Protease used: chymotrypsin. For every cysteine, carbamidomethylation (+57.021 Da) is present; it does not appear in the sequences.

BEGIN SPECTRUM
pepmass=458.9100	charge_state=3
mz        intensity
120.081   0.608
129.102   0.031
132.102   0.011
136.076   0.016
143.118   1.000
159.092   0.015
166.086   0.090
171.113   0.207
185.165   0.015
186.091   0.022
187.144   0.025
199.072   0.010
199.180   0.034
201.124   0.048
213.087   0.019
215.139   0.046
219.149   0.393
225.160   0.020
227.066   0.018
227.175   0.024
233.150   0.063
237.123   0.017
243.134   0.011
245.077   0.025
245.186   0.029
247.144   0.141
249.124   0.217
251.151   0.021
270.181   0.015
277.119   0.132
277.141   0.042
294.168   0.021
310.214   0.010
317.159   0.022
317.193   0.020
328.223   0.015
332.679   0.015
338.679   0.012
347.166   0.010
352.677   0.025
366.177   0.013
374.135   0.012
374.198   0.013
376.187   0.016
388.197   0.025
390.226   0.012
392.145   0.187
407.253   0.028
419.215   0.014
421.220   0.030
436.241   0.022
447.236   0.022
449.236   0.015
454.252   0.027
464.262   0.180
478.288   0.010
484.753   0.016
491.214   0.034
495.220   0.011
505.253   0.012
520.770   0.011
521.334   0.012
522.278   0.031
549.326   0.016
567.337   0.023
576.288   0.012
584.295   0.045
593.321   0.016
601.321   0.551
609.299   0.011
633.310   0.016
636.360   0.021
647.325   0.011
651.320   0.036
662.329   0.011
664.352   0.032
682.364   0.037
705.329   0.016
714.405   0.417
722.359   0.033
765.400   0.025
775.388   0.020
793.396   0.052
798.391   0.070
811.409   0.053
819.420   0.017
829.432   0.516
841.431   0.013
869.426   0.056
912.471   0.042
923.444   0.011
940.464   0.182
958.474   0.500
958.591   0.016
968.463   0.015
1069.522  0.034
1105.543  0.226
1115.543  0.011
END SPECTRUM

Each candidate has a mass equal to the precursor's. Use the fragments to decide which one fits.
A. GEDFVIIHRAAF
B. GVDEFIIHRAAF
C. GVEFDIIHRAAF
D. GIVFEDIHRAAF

D. Matching the b and y ions to the spectrum gives 5 for A, 5 for B, 5 for C and 10 for D.

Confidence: confident
Peak annotations: 166.09 -> y_1; 237.12 -> y_2; 464.26 -> y_4; 601.32 -> y_5; 714.41 -> y_6; 829.43 -> y_7; 958.47 -> y_8; 1105.54 -> y_9; 171.11 -> b_2; 270.18 -> b_3; 447.24 -> y_4-NH3; 584.30 -> y_5-NH3; 940.46 -> y_8-H2O; 143.12 -> a_2; 219.15 -> int VF-CO; 227.07 -> int ED-H2O; 245.08 -> int ED; 247.14 -> int VF; 249.12 -> int FE-CO; 251.15 -> int IH; 277.12 -> int FE; 294.17 -> int HR; 366.18 -> int DIH; 374.14 -> int FED-H2O; 376.19 -> int VFE; 392.15 -> int FED; 407.25 -> int IHR; 436.24 -> int HRAA; 478.29 -> int IHRA; 491.21 -> int VFED; 495.22 -> int EDIH; 522.28 -> int DIHR; 120.08 -> F immonium